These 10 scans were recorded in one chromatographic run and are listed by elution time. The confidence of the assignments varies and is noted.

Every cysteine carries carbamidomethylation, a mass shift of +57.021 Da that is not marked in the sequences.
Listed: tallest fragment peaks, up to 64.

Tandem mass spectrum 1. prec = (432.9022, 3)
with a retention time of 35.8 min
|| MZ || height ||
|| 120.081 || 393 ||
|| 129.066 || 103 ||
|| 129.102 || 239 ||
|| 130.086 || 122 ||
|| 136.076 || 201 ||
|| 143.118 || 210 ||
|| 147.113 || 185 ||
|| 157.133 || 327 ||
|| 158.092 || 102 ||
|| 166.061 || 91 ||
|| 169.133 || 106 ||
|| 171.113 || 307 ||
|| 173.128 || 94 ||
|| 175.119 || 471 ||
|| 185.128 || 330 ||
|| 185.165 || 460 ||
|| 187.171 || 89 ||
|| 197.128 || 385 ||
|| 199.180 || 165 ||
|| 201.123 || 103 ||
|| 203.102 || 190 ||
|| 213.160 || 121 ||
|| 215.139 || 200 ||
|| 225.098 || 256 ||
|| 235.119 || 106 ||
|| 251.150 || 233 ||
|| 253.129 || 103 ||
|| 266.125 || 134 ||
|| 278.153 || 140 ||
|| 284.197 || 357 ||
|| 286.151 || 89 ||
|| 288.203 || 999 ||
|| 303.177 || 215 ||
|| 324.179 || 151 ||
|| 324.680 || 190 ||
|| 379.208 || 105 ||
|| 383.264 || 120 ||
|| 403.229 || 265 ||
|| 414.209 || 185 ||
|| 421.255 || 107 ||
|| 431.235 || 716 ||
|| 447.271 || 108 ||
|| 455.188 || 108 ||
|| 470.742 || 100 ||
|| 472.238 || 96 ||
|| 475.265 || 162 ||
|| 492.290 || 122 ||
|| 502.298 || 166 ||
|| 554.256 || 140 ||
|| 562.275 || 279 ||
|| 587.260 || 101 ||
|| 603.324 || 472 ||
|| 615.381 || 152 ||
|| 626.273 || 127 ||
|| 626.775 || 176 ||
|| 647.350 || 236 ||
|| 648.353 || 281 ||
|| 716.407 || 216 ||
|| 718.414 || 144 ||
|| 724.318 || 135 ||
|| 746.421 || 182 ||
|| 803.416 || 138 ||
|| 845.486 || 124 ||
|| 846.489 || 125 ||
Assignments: y1-17 at 158.092; y1 at 175.119; a2 at 215.139; y2-17 at 286.151; y2 at 303.177; int(LHQ) at 379.208; y3-17 at 414.209; y3 at 431.235; y7^2+ at 470.742; b4-18 at 475.265; int(ILHQ) at 492.290; y4 at 562.275; b5-18 at 603.324; b6-18 at 716.407; y6 at 803.416
Plausible peptides: {"EILHQLMQQR as its M+1 isotope": 0.99}
Molecular formula: C55H94N18O16S
Protein: Soluble lytic murein transglycosylase (slt, P0AGC4)
Residues: 367-376
Taxon: Escherichia coli
Precursor neutral mass: 1295.685 Da (M+1 peak)
Order not shown by the fragments: E1-L3, Q5-L6

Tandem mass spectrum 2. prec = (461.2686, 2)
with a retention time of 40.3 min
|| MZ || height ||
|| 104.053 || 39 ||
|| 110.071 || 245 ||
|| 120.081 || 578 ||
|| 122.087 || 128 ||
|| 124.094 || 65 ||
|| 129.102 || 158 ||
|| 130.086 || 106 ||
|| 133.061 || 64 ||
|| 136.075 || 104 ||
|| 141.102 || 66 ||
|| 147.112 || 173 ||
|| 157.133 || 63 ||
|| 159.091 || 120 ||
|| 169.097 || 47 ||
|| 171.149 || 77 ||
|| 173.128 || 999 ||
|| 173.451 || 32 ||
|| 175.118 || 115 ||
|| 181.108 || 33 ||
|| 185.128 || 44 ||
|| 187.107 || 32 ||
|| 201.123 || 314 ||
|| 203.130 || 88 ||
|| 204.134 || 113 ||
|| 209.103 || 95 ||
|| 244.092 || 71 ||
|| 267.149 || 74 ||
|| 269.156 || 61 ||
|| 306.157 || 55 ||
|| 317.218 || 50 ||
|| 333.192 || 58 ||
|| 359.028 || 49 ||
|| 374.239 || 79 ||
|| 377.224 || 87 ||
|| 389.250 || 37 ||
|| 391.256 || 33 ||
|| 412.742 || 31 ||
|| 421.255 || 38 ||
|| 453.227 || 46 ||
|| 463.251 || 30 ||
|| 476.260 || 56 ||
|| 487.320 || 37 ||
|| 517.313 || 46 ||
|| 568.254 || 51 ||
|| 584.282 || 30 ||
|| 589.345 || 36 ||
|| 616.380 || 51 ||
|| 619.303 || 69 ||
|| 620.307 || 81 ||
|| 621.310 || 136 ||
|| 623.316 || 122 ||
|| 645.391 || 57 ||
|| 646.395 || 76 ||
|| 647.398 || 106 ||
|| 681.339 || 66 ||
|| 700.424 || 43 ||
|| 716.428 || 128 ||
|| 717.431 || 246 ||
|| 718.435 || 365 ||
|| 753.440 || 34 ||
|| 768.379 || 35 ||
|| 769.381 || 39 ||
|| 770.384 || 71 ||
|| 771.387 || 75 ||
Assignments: imm(H) at 110.071; y1-18 at 129.102; y1-17 at 130.086; a2 at 141.102; y1 at 147.112; imm(W) at 159.091; b2 at 169.097; b3 at 306.157; y2 at 333.192; y6^2+ at 377.224; y7^2+ at 412.742; b5 at 476.260; y4 at 517.313; b6 at 589.345; y5 at 616.380; y6 at 753.440
Plausible peptides: {"PAHVAIWK": 0.95}
Molecular formula: C45H68N12O9
Precursor error: -0.6 ppm
Protein: Tryptophan biosynthesis protein TrpCF (trpC, Q8X7B7)
Residues: 351-358
Taxon: Escherichia coli
Precursor neutral mass: 920.523 Da
Order not shown by the fragments: none

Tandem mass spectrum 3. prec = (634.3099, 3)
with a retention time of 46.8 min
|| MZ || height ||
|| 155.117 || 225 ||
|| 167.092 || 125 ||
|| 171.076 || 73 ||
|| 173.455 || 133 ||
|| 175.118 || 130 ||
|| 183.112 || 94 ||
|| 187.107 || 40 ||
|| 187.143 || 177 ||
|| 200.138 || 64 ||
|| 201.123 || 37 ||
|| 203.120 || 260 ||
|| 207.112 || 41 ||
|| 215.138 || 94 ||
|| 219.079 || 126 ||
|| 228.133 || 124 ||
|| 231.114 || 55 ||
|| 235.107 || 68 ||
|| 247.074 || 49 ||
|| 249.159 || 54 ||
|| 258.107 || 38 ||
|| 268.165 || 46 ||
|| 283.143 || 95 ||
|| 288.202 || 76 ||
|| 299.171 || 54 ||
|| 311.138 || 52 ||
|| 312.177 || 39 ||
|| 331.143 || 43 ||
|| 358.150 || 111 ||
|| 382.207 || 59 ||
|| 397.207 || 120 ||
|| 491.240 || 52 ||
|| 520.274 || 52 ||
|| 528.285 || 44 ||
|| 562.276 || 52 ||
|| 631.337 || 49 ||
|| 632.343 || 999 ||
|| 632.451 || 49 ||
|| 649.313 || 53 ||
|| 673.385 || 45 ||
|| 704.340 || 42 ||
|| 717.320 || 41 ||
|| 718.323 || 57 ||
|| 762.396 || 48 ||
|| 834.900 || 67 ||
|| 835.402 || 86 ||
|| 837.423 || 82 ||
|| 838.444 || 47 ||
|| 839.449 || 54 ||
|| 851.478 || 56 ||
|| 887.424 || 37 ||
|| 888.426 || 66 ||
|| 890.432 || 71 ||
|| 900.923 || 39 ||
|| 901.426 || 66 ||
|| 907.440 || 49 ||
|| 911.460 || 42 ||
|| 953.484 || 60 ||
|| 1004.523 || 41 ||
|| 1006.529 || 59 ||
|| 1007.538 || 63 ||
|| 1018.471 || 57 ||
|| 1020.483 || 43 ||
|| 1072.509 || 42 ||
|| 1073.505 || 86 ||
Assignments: y1 at 175.118; a2 at 203.120; b2 at 231.114; y2 at 312.177; y4 at 520.274; y5 at 649.313; y6 at 762.396; y14^2+ at 834.900; y14^2+ isotope at 835.402; y8 at 1004.523
Plausible peptides: {"VMGDYTDIEIIEAHHR as its M+2 isotope": 0.90}
Molecular formula: C82H127N23O27S
Protein: 4-hydroxy-tetrahydrodipicolinate reductase (dapB, P58209)
Residues: 146-161
Taxon: Escherichia coli
Precursor neutral mass: 1899.908 Da (M+2 peak)
Order not shown by the fragments: V1-M2, G3-I8, E9-I10, A13-H14

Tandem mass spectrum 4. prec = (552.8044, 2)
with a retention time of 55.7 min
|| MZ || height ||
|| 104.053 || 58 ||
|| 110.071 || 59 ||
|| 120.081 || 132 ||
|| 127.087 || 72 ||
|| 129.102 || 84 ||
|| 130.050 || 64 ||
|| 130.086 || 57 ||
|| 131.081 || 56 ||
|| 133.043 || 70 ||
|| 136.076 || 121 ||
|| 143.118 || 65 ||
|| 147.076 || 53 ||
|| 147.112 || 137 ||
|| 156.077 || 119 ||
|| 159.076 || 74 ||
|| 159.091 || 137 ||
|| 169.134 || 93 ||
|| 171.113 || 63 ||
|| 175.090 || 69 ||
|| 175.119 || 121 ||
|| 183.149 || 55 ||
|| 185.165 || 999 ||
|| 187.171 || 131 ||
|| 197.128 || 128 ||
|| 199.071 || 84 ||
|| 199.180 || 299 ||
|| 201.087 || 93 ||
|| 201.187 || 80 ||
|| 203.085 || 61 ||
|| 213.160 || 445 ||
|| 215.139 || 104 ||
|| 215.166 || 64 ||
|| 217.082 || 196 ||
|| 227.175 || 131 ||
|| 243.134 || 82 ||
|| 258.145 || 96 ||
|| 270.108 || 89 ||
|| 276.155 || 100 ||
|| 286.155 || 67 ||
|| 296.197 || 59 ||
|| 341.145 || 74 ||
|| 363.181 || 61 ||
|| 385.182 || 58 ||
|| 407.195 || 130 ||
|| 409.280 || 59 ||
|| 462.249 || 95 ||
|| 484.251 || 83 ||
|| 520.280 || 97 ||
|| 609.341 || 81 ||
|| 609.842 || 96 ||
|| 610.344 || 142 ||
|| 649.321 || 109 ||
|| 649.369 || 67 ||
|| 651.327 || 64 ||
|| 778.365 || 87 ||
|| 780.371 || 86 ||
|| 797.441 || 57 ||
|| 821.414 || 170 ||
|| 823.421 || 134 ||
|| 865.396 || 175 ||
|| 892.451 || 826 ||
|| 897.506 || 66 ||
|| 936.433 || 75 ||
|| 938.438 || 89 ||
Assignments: imm(F) at 120.081; y1 at 175.119; a2 at 185.165; b2 at 213.160; y5 at 649.369; y7 at 821.414; y8 at 892.451
Plausible peptides: {"LVAGDFDVLR": 0.60}
Precursor neutral mass: 1103.594 Da

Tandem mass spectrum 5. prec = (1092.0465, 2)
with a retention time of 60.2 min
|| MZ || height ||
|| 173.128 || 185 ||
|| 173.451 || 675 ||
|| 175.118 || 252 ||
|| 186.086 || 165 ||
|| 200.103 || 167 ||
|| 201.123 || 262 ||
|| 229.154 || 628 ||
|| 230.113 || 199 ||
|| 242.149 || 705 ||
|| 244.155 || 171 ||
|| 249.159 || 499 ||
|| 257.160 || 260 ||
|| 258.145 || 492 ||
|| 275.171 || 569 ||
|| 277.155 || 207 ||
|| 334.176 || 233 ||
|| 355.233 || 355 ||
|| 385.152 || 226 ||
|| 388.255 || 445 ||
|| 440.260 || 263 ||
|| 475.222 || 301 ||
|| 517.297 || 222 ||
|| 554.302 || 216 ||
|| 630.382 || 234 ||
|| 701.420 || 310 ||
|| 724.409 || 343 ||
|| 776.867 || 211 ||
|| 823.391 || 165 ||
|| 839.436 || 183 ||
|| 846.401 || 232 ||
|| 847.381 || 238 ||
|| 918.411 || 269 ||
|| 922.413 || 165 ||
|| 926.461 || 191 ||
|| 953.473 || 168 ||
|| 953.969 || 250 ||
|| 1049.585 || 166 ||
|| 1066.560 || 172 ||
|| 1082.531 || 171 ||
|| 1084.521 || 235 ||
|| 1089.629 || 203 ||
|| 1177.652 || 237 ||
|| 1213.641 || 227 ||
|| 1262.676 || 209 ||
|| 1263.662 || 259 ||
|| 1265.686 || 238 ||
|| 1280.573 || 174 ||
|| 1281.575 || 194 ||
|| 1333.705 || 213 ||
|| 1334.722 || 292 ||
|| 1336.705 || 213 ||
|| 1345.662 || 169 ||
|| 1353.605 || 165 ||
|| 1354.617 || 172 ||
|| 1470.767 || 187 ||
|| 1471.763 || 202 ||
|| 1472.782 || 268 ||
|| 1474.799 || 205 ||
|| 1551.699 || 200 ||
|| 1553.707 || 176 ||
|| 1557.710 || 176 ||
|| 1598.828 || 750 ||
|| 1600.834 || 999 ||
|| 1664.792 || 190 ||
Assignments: int(IGA) at 242.149; a2 at 249.159; y2-18 at 257.160; y2-17 at 258.145; y2 at 275.171; b2 at 277.155; b3 at 334.176; y3 at 388.255; y4 at 517.297; y5 at 630.382; y6 at 701.420; b16-18^2+ at 823.391; b8 at 847.381; b9 at 918.411; y11 at 1262.676; b12 at 1280.573; b12 isotope at 1281.575; y12 at 1333.705; y13 at 1470.767; y13 isotope at 1471.763
Plausible peptides: {"YIGASSMHASQFAQALELQK as its M+3 isotope": 0.99}
Molecular formula: C96H150N26O30S
Protein: 1-deoxyxylulose-5-phosphate synthase YajO (yajO, P77735)
Residues: 153-172
Taxon: Escherichia coli
Precursor neutral mass: 2182.078 Da (M+3 peak)
Order not shown by the fragments: Y1-I2, A4-M7, S10-F12, A13-Q14, Q19-K20

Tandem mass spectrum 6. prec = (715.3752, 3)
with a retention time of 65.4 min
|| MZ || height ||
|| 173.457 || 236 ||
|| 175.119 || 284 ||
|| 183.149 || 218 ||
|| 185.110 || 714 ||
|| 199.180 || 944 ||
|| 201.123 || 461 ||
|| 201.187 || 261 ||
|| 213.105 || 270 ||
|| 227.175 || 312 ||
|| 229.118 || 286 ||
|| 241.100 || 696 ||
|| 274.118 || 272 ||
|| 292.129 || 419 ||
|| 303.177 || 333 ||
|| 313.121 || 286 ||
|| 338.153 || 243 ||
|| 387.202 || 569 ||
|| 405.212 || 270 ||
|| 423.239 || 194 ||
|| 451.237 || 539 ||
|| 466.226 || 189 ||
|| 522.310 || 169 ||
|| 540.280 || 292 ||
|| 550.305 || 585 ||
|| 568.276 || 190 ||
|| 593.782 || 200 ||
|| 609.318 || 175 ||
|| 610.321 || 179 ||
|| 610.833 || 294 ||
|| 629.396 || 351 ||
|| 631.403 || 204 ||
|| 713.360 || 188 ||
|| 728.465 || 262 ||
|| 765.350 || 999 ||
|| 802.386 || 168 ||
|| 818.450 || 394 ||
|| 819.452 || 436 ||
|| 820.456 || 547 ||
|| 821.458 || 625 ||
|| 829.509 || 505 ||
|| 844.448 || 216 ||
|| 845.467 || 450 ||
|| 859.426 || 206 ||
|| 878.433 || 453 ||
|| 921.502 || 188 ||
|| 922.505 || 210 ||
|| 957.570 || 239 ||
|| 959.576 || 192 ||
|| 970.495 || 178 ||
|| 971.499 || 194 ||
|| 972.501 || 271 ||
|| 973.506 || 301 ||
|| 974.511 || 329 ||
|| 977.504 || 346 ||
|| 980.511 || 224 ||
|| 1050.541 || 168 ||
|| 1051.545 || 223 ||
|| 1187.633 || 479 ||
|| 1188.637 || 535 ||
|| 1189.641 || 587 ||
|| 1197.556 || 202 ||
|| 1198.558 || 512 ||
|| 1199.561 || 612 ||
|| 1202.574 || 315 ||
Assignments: y1 at 175.119; y5 at 629.396; y6 at 728.465; b7 at 802.386; y7 at 829.509; y8 at 957.570
Plausible peptides: {"LHGHEDLQAN(deam)AQTVLEVLR": 0.45, "LHGHEDLQ(deam)ANAQTVLEVLR": 0.20, "LHGHEDLQANAQTVLEVLR as its M+1 isotope": 0.15, "LHGHEDLQANAQ(deam)TVLEVLR": 0.05}
Protein: Bifunctional protein TrpGD (trpGD, P00904)
Residues: 498-516
Taxon: Escherichia coli
Precursor neutral mass: 2143.104 Da

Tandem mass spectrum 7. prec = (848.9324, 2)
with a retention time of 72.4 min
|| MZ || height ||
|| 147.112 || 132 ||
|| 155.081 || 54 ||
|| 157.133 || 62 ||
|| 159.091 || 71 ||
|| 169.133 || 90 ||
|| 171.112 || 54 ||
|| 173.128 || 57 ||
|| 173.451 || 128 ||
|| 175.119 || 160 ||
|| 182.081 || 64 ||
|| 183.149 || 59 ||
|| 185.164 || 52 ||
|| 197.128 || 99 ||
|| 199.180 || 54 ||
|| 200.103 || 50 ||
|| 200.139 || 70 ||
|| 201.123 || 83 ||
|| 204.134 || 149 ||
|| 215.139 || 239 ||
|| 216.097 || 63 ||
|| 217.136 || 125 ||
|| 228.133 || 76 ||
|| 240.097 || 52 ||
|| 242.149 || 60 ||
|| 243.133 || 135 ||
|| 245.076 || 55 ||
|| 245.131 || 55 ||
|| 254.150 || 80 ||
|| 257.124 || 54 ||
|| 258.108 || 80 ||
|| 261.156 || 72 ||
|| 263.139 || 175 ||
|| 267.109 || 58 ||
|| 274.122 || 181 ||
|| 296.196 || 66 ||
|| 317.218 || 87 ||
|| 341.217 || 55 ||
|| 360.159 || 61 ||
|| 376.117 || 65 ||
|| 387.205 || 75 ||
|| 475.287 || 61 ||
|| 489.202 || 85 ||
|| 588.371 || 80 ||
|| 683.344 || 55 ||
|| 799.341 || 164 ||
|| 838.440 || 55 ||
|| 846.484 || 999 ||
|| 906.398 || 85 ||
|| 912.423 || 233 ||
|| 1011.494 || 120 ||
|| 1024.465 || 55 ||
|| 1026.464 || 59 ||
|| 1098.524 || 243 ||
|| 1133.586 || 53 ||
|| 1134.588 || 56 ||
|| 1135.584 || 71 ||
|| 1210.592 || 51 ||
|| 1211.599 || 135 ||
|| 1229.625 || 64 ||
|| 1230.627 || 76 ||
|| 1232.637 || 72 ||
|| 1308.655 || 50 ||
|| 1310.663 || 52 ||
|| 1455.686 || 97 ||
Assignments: y1 at 147.112; y2 at 204.134; y3 at 261.156; b2 at 274.122; b3 at 387.205; y9 at 1024.465
Plausible peptides: {"ICIVALYLEQDDGGK as its M+3 isotope": 0.65}
Precursor neutral mass: 1695.850 Da (M+3 peak)

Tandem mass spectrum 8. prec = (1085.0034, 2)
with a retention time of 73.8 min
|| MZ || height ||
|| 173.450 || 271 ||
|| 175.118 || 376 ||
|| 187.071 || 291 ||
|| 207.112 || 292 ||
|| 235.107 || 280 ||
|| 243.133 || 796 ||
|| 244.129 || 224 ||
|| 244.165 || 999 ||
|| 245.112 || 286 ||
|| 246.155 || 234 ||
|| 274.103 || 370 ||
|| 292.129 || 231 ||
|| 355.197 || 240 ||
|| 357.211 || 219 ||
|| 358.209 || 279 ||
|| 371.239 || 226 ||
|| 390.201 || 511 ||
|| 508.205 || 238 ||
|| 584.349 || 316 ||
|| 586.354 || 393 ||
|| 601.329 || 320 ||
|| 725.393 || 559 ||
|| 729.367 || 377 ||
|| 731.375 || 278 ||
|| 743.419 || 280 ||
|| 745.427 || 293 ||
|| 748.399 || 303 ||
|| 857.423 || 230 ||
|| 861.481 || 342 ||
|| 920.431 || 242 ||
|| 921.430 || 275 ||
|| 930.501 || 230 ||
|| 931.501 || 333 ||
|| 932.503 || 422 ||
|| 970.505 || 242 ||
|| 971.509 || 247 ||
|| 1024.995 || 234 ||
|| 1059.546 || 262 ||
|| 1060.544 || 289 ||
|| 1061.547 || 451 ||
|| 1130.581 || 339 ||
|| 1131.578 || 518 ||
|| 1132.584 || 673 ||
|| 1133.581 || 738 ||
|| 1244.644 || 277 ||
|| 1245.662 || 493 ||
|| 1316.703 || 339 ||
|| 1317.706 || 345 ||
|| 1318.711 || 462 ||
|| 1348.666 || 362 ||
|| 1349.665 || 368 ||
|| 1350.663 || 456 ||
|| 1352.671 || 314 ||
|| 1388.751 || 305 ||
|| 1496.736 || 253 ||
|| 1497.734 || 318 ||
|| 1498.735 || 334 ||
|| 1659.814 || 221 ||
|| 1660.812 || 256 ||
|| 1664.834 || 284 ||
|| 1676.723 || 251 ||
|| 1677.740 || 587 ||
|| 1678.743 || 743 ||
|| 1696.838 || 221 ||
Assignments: a2 at 207.112; b2 at 235.107; y2 at 244.165; y3-17 at 355.197; b5 at 508.205; y6 at 729.367; y7 at 857.423; y8 at 970.505; y8 isotope at 971.509; y9 at 1133.581; y11 at 1348.666; y11 isotope at 1349.665; y11 2nd isotope at 1350.663
Plausible peptides: {"YASGEYFSQYLQGNWQPK as its M+3 isotope": 0.90}
Molecular formula: C101H136N24O30
Protein: Ribonucleoside-diphosphate reductase 2 subunit alpha (nrdE, P39452)
Residues: 528-545
Taxon: Escherichia coli
Precursor neutral mass: 2167.992 Da (M+3 peak)
Order not shown by the fragments: Y1-A2, S3-E5, Y6-F7, S8-Q9, G13-Q16, P17-K18

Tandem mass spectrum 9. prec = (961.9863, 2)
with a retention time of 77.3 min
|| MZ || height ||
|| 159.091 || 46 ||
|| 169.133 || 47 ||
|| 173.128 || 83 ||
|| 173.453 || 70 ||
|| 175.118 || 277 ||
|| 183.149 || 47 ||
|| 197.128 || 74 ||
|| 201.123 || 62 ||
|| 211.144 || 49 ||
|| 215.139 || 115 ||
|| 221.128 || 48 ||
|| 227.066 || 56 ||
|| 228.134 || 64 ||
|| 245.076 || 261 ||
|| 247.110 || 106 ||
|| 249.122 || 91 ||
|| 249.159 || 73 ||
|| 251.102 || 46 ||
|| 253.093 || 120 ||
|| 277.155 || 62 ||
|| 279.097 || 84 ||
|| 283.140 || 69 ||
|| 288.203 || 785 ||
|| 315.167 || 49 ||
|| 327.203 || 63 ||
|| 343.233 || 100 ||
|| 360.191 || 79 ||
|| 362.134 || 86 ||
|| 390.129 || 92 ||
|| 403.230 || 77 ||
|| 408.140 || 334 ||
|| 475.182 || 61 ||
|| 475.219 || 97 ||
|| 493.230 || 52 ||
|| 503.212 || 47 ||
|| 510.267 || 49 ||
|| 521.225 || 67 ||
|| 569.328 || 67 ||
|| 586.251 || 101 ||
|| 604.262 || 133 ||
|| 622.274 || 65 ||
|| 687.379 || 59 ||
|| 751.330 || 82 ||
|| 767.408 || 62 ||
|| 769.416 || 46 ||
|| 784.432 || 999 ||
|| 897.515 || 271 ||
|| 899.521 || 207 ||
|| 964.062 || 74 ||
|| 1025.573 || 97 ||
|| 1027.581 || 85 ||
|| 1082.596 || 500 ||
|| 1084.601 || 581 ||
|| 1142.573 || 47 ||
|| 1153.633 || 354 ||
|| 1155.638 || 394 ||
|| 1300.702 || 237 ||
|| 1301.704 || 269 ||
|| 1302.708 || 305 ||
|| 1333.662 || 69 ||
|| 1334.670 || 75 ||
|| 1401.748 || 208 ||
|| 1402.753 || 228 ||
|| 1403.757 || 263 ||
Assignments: y1 at 175.118; int(LP-28) at 183.149; int(LT-18) at 197.128; int(LP) at 211.144; int(LT) at 215.139; int(TF-28) at 221.128; b2-18 at 227.066; int(NL) at 228.134; b2 at 245.076; int(TF) at 249.122; int(YL-28) at 249.159; int(DY-28) at 251.102; int(YL) at 277.155; int(DY) at 279.097; y2 at 288.203; b3-18 at 390.129; y3 at 403.230; b3 at 408.140; a4 at 493.230; b4-18 at 503.212; b4 at 521.225; b5-18 at 604.262; b5 at 622.274; y6 at 687.379; b6-18 at 751.330; y7-17 at 767.408; y7 at 784.432; y8 at 897.515; y9 at 1025.573; y10 at 1082.596; y11 at 1153.633; y12 at 1300.702; y12 isotope at 1301.704; y12 2nd isotope at 1302.708; y13 at 1401.748; y13 isotope at 1402.753; y13 2nd isotope at 1403.757
Plausible peptides: {"EDYLTFAGQLPGNLDIR as its M+1 isotope": 0.99}
Molecular formula: C86H132N22O28
Protein: Sulfate adenylyltransferase subunit 1 (cysN, Q8X7X7)
Residues: 185-201
Taxon: Escherichia coli
Precursor neutral mass: 1921.958 Da (M+1 peak)
Order not shown by the fragments: E1-D2, G12-L14

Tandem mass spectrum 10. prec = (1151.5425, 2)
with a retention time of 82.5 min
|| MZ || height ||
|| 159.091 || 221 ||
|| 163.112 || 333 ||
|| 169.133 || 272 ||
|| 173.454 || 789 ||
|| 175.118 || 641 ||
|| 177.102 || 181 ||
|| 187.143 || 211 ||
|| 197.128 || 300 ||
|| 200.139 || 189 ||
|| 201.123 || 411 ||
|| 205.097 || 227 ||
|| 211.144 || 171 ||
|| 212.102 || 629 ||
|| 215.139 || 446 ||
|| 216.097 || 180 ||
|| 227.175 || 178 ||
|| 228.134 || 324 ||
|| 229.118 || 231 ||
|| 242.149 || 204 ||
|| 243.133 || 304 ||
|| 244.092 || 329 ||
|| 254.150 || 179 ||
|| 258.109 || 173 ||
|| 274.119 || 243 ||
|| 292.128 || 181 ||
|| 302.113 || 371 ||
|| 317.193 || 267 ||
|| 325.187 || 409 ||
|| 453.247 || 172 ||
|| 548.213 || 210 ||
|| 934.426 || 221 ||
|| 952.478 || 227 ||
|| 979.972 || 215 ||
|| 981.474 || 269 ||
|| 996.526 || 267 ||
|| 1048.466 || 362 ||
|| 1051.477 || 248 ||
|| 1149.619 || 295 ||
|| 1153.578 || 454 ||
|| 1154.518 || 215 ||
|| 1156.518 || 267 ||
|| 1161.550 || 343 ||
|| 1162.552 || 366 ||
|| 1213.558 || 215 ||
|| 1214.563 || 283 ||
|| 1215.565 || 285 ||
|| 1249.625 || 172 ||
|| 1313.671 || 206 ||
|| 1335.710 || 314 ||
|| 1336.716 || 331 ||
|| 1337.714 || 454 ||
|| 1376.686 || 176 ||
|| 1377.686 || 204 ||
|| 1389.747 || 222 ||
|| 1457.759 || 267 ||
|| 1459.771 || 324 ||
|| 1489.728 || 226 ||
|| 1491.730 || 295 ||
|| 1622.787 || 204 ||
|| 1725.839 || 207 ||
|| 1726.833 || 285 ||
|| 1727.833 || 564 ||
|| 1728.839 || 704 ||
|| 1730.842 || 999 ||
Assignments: imm(W) at 159.091; y1 at 175.118; a2 at 274.119; b2 at 302.113; y3 at 317.193; b4-18 at 548.213; y10 at 934.426; y11 at 1048.466; y12 at 1161.550; y12 isotope at 1162.552; y15 at 1489.728
Plausible peptides: {"DWYTLMNTIINGSASEADAAR as its M+3 isotope": 0.90}
Molecular formula: C98H151N27O35S
Protein: Stringent starvation protein A (sspA, P0ACA5)
Residues: 109-129
Taxon: Escherichia coli
Precursor neutral mass: 2301.070 Da (M+3 peak)
Order not shown by the fragments: D1-W2, Y3-M6, N7-I9, G12-D18

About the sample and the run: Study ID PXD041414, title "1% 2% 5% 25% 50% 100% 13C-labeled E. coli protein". Sample source (organism): Escherichia coli. Conditions of this sample: material: cells; medium: M9 minimal medium with glucose; extract: TCA-acetone protein extract, FASP tryptic digest; treatment: 13C-glucose labelling; dose: 5% 13C atom abundance. The enzyme used for digestion was trypsin. How were the spectra acquired? On Orbitrap Fusion, using HCD.